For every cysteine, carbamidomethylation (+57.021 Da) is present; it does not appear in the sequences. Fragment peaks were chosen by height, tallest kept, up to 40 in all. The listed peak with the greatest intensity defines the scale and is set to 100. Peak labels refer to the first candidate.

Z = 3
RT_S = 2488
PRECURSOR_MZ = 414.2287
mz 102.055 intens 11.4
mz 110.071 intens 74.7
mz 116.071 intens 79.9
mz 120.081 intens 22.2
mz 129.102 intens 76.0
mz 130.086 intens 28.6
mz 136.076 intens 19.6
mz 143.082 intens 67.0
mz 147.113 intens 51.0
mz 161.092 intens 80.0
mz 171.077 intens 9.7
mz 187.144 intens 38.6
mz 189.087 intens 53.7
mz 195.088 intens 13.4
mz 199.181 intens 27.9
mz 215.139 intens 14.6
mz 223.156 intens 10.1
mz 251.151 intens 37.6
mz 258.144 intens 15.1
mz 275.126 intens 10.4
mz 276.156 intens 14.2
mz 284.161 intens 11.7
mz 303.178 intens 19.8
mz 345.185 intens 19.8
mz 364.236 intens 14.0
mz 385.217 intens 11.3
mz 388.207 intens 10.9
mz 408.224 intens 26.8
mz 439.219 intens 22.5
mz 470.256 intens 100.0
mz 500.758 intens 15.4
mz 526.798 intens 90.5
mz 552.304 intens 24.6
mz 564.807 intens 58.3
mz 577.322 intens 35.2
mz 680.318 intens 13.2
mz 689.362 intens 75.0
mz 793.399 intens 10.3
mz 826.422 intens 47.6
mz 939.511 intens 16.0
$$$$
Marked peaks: 147.113: y(1), 276.156: y(2), 439.219: y(3), 826.422: y(6), 939.511: y(7), 470.256: y(7) 2+, 526.798: y(8) 2+, 577.322: y(9) 2+, 385.217: y(9) 3+, 189.087: b(2), 129.102: y(1)-H2O, 130.086: y(1)-NH3, 258.144: y(2)-H2O, 171.077: b(2)-H2O, 284.161: b(3)-H2O, 161.092: a(2), 408.224: precursor-H2O 3+, 187.144: int. TI-CO, 215.139: int. TI, 223.156: int. LH-CO, 251.151: int. LH, 275.126: int. HH, 364.236: int. ILH, 388.207: int. LHH, 102.055: immonium E, 110.071: immonium H, 136.076: immonium Y
Call: STILHHLYEK
Match probability: 99%
Chemical formula: C57H89N15O16
Monoisotopic mass: 1239.6612 Da
Precursor mass error: +2.5 ppm
Explained intensity: 68%
Cleavages seen: 7 of 9
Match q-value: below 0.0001
Precursor neutral mass: 1239.664 Da

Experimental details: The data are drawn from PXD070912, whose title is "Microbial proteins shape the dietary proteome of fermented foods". Sample details: material: tempeh; extract: SDS lysate, S-Trap tryptic peptides. Proteolysis: trypsin. The mass spectrometer used was Orbitrap Exploris 480, with HCD as the fragmentation method.